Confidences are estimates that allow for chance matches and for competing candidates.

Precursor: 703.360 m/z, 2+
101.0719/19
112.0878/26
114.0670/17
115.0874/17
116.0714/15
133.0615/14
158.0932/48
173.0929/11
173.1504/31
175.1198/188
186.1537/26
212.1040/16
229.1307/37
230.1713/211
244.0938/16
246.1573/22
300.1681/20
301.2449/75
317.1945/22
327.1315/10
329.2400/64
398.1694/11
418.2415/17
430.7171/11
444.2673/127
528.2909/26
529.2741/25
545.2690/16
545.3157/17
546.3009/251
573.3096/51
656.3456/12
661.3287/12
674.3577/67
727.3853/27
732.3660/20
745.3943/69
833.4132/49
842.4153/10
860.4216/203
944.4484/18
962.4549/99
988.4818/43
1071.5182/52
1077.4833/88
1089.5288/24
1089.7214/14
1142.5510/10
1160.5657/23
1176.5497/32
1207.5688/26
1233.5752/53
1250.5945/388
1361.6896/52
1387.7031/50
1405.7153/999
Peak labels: immonium Q (101.0719); immonium R-NH3 (112.0878); y1-NH3 (158.0932); int TA (173.0929); y1 (175.1198); y2-NH3 (229.1307); whole tag (230.1713); int DQ (244.0938); y2 (246.1573); y3-NH3 (300.1681); a1 (301.2449); y3 (317.1945); b1 (329.2400); y4 (418.2415); b2 (444.2673); y5-H2O (528.2909); y5-NH3 (529.2741); a3 (545.3157); y5 (546.3009); b3 (573.3096); b4-H2O (656.3456); y6 (661.3287); b4 (674.3577); b5-H2O (727.3853); y7 (732.3660); b5 (745.3943); y8 (833.4132); b6-H2O (842.4153); b6 (860.4216); y9-H2O (944.4484); y9 (962.4549); b7 (988.4818); b8-H2O (1071.5182); y10 (1077.4833); b8 (1089.5288); b9-H2O (1142.5510); b9 (1160.5657); precursor (1405.7153)
Candidates, best first:
#1 [TMT6plex]-VDETADQTAAR - very high, 99%
Chemical formula: C54[13C]4H97N16[15N]O23
Theoretical neutral mass: 1404.7048 Da
Share of listed intensity explained: 80%
Bonds covered: 10 of 10
Protein match: DNA-directed RNA polymerase subunit beta (rpoB, Q0K606)
Measured neutral mass: 1404.705 Da

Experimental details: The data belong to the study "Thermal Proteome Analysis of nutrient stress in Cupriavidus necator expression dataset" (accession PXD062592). Material from Cupriavidus necator H16 was analysed. Sample details: strain: H16; material: cells. The sample was digested using trypsin. Run on Q Exactive. Processing: isotope clusters collapsed and converted to charge 1; other peaks left as measured.